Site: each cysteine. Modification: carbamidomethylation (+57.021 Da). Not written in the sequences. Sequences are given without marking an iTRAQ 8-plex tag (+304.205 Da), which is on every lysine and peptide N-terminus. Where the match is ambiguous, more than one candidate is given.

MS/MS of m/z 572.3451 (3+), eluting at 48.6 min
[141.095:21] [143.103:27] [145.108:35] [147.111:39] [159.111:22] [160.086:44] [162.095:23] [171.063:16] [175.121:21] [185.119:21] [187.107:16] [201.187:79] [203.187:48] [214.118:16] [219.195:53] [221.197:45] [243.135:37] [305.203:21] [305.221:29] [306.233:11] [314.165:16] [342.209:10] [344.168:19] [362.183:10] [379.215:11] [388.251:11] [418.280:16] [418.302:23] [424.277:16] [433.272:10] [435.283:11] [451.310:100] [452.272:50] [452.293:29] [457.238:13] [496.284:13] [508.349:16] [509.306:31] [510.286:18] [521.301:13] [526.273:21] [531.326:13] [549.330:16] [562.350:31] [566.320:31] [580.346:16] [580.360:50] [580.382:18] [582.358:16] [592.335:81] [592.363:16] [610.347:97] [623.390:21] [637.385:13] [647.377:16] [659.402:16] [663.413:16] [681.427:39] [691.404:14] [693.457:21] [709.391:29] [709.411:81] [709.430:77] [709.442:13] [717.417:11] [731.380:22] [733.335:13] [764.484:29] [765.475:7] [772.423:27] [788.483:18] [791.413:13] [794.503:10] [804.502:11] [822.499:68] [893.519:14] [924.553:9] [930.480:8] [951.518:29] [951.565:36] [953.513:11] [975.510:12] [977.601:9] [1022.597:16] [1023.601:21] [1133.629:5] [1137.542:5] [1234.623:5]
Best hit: FGTVLEALEK, 99%
Chemical formula: C65[13C]14H131N17[15N]2O22
Monoisotopic mass: 1714.0126 Da
Precursor mass error: +0.5 ppm
Matched intensity: 32%
Source protein: Coiled-coil and C2 domain-containing protein 1B (Cc2d1b, Q8BRN9)
Position in protein: 313-322
Protein's organism: Mus musculus
Stretches of unproven order: F1-G2
Explained peaks: 451.31 = y1+, 610.35 = b3+, 709.41 = b4+, 592.34 = b3-H2O+, 822.50 = b5+, 580.36 = y2+, 681.43 = a4+, 562.35 = y2-H2O+, 509.31 = b2+, 764.48 = y4+, 693.46 = y3+, 582.36 = a3+, 1022.60 = b7+, 691.40 = b4-H2O+, 893.52 = y5+, 804.50 = b5-H2O+, 794.50 = a5+

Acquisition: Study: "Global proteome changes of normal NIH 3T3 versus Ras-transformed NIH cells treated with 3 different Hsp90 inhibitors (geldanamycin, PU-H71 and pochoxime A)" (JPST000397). Source species: Mus musculus. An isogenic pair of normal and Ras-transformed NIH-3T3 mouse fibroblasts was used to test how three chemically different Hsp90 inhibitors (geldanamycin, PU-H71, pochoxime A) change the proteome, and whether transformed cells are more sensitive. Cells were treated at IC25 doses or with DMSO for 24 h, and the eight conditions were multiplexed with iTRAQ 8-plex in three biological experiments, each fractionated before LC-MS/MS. Conditions of this sample: material: cultured fibroblast cells; time: 24 h treatment; medium: DMEM with 10% fetal bovine serum; mixed in run: normal NIH-3T3 and Ras-transformed NIH-3T3 cells treated with vehicle (DMSO), geldanamycin, PU-H71 or pochoxime A. For digestion, trypsin was used. The mass spectrometer was TripleTOF 5600.